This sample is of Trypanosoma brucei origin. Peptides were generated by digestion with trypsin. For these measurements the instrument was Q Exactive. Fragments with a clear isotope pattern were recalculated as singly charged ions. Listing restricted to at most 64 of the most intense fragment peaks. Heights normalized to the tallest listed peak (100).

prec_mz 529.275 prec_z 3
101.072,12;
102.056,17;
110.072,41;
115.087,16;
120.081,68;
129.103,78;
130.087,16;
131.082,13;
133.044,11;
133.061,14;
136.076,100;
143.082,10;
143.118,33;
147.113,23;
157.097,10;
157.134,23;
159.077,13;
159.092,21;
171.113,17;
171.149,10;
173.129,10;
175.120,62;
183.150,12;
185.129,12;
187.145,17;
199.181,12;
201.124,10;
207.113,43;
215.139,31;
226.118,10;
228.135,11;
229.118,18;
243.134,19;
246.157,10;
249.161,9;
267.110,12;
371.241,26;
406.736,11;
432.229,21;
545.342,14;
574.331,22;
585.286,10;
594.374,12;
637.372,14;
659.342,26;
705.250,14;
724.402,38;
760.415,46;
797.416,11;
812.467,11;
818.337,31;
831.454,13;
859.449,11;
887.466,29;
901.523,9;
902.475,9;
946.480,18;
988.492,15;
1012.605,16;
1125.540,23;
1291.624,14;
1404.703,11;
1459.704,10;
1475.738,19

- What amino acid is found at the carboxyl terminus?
  That is arginine (R).

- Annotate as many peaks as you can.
  175.120 is y1, 371.241 is y3, 859.449 is y7, 988.492 is y8, 207.113 is a2, 101.072 is imm Q, 102.056 is imm E, 110.072 is imm H, 120.081 is imm F, 133.044 is imm C(cam)

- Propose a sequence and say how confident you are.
  SFLLHESLC[+57.0215]QPVR
Chance of being right: 98%